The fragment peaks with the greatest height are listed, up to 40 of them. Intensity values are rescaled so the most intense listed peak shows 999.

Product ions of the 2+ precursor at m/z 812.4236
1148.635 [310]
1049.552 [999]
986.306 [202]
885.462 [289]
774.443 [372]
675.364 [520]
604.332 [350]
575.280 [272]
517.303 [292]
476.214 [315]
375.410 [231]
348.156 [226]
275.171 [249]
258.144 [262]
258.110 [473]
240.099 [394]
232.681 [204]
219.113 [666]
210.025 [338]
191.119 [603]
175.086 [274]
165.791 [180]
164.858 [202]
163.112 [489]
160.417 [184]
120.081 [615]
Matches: {"AFEQVFQVASLEQK": "99%"}
Elemental formula: C74H114N18O23
Mass error: +1.4 ppm
Explained intensity: 76%
Neutral mass: 1622.833 Da
Order not fixed by the main ion series: A1-F2, F6-Q7, L11-E12, Q13-K14
Annotation: 275.171 y(2) +QK, 517.303 y(4) +LE, 604.332 y(5) +S, 675.364 y(6) +A, 774.443 y(7) +V, 1049.552 y(9) +FQ, 1148.635 y(10) +V, 219.113 b(2) +AF, 348.156 b(3) +E, 476.214 b(4) +Q, 575.280 b(5) +V, 258.144 y(2)-NH3, 885.462 y(8)-NH3, 191.119 a(2), 240.099 internal EQ-H2O, 258.110 internal EQ, 120.081 Imm-F

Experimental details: Peptides were generated by digestion with trypsin. Precursors were fragmented using HCD; instrument: Q Exactive.